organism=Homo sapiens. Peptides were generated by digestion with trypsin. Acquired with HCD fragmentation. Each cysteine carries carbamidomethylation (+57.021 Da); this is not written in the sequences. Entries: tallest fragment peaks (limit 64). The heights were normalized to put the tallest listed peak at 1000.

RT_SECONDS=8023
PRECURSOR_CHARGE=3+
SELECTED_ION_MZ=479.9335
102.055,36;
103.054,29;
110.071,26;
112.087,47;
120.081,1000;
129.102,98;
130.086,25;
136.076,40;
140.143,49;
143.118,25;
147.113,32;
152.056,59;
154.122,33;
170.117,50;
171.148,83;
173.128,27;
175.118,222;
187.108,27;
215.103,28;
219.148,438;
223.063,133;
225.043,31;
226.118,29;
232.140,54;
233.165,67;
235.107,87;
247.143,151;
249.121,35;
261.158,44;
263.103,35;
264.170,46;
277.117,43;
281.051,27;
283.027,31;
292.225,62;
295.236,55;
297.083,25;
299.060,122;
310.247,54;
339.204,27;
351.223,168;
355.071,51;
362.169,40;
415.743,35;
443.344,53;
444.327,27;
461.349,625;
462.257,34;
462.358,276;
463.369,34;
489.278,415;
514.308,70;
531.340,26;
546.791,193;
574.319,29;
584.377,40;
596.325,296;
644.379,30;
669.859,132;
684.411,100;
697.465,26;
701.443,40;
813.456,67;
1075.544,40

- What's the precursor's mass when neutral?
  The neutral mass is 1436.779 Da, from (m/z − 1.00728) × 3.

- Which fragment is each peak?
  175.12 = y1, 701.44 = y6, 351.22 = y6++, 415.74 = y7++, 489.28 = y8++, 546.79 = y9++, 596.33 = y10++, 669.86 = y11++, 247.14 = b2, 514.31 = y4-NH3, 684.41 = y6-NH3, 813.46 = y7-NH3, 1075.54 = y9-NH3, 219.15 = a2, 187.11 = int. VD-CO, 215.10 = int. VD, 235.11 = int. DF-CO, 249.12 = int. FE-CO, 263.10 = int. DF, 277.12 = int. FE, 362.17 = int. FVD, 102.06 = immonium E, 112.09 = immonium R-NH3, 120.08 = immonium F

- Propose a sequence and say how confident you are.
  VFVDFEGISLRR (99%)

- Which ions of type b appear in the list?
  b2.

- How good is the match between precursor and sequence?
  The deviation from the calculated m/z of 479.9331 is +0.7 ppm.

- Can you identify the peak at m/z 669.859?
  The m/z 669.859 peak is y11++, meaning the last 11 residues (FVDFEGISLRR), charge 2+.